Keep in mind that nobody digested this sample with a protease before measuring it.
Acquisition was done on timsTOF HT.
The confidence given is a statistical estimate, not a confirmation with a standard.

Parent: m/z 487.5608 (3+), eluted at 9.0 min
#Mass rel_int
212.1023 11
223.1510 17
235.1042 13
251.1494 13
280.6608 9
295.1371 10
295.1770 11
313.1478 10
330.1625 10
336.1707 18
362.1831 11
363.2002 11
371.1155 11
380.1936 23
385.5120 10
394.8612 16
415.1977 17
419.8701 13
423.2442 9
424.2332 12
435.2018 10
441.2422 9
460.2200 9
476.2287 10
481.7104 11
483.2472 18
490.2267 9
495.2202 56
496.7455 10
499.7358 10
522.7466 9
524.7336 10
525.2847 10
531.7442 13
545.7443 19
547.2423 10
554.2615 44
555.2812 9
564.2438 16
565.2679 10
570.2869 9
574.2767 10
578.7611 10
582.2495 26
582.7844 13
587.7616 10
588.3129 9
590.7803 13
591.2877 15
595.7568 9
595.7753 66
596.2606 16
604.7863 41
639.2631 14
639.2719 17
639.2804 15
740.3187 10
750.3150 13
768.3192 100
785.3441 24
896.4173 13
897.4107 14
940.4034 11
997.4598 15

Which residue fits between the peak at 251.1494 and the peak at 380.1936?
gap=129.0442; residue=glutamate (E); residue mass=129.0426

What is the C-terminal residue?
Serine (S).

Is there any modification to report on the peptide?
No, none.

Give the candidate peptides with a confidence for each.
HIEDSGEKPNTFS - 99%

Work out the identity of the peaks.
{"565.2679": "y5", "251.1494": "b2", "380.1936": "b3", "495.2202": "b4", "582.2495": "b5", "639.2719": "b6", "768.3192": "b7", "896.4173": "b8", "554.2615": "b10^2", "604.7863": "b11^2", "235.1042": "y2-18", "547.2423": "y5-18", "362.1831": "b3-18", "564.2438": "b5-18", "750.3150": "b7-18", "545.7443": "b10-17^2", "595.7753": "b11-18^2", "596.2606": "b11-17^2", "223.1510": "a2", "740.3187": "a7", "212.1023": "internal PN", "460.2200": "internal PNTF"}